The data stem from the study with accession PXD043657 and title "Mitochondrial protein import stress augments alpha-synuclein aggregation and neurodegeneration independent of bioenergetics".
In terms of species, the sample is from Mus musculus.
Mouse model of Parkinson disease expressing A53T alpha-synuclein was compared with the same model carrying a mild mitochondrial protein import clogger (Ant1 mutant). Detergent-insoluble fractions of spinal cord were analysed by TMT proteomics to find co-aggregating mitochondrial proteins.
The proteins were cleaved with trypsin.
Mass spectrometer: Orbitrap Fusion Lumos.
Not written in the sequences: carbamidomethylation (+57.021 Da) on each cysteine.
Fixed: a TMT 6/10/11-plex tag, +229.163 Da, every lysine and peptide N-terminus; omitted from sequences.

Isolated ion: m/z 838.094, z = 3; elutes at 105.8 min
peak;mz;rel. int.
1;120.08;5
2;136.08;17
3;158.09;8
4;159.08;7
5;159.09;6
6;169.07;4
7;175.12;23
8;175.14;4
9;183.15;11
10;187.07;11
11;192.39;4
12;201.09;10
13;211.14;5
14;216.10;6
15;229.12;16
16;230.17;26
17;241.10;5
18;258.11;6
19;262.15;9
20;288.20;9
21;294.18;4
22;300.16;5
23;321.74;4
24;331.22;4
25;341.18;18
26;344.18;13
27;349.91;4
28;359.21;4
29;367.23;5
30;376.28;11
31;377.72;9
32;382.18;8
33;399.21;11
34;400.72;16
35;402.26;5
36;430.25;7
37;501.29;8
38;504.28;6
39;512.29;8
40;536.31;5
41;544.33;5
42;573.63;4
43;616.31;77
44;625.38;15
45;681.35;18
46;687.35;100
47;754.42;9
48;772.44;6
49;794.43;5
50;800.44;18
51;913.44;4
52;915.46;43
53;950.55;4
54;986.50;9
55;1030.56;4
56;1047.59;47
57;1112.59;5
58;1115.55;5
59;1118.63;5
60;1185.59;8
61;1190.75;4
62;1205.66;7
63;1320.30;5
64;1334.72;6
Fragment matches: 687.35 [b5], 616.31 [b4], 1047.59 [y9-64], 915.46 [b7], 230.17 [intact tag], 175.12 [y1], 800.44 [b6], 229.12 [int. ID], 625.38 [y5], 187.07 [int. AD], 399.21 [y3], 183.15 [int. PL-28], 201.09 [int. AE], 986.50 [b8], 754.42 [y6], 262.15 [y2], 377.72 [y6(2+)], 158.09 [y1-17], 382.18 [y3-17], 512.29 [y4], 501.29 [b3], 159.08 [int. AS], 430.25 [b2], 1205.66 [y11-64], 772.44 [a6], 258.11 [int. AAD], 216.10 [int. GAS], 1118.63 [y10-64], 300.16 [int. DAI], 402.26 [a2], 211.14 [int. PL], 1115.55 [b9], 331.22 [a1], 950.55 [y8-64], 359.21 [b1]
Candidate: EAADAIDAEGASAPLM[Oxidation]ELLHSR (0.99)
Theoretical neutral mass: 2511.2478 Da
Intensity explained: 73%
Cleavages seen: 15 of 21
Source protein: Junction plakoglobin (Jup, Q02257)
Location: 616-637
Taxon: Mus musculus